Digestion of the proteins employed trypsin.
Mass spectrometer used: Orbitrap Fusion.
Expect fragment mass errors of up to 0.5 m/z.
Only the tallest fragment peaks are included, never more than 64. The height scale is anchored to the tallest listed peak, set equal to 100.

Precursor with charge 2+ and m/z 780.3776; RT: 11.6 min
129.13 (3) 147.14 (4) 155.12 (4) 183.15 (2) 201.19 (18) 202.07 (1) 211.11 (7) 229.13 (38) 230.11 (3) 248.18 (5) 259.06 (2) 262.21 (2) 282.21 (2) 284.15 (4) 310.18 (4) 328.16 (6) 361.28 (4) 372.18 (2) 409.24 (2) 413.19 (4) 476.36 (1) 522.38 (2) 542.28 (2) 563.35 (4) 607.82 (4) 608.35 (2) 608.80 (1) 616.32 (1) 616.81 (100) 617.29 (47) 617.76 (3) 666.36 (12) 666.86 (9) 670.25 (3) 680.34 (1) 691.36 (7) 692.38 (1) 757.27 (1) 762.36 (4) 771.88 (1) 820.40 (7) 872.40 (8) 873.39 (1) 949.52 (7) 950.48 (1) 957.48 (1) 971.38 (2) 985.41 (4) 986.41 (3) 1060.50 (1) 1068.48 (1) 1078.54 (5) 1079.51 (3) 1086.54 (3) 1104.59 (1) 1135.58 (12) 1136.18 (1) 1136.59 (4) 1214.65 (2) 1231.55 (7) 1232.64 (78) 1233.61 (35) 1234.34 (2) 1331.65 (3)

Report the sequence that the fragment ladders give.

At charge 2+, a precursor m/z of 780.3776 gives a neutral mass of 1558.741 Da.

The y-ion series, read from the C-terminus, with a start of 19.018 (water plus a proton):
y1 147.14: +128.12 = K/Q
y2 248.18: +101.04 = T
y3 361.28: +113.10 = L/I
y5 563.35: +202.07 = maybe A + M, or D + S, or T + T; order not shown
y6 691.36: +128.01 = K/Q
y7 820.40: +129.04 = E
y8 949.52: +129.12 = E
y9 1078.54: +129.02 = E
y10 1135.58: +57.04 = G
y11 1232.64: +97.06 = P
y12 1331.65: +99.01 = V
Subtracting the last y ion from MH+: 228.10 = maybe D + L/I, or E + V, or M + P, or N + N; order not shown

The b series is read from the N-terminus and starts from a proton (1.007):
b2 229.13: +228.12 = maybe D + L/I, or E + V, or M + P, or N + N; order not shown
b3 328.16: +99.03 = V

What the steps support is [228.12]VPGEEE(K/Q)[202.07]LT(K/Q); they leave the rest open. L is written for L/I.

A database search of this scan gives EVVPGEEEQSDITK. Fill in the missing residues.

228.12 Da is EV, whose residues add up to 228.111.
202.07 Da is SD, whose residues add up to 202.059.
The whole peptide comes to 1558.736 Da, against 1558.741 measured.

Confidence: 0.99
Annotation: 129.13 = y1-H2O; 147.14 = y1; 201.19 = a2; 211.11 = b2-H2O; 229.13 = b2; 248.18 = y2; 310.18 = b3-H2O; 328.16 = b3; 361.28 = y3; 563.35 = y5; 607.82 = y11-H2O(2+); 616.81 = y11(2+); 666.36 = y12(2+); 691.36 = y6; 692.38 = y6 M+1; 820.40 = y7; 949.52 = y8; 950.48 = y8 M+1; 1060.50 = y9-H2O; 1078.54 = y9; 1079.51 = y9 M+1; 1135.58 = y10; 1214.65 = y11-H2O; 1232.64 = y11; 1233.61 = y11 M+1; 1331.65 = y12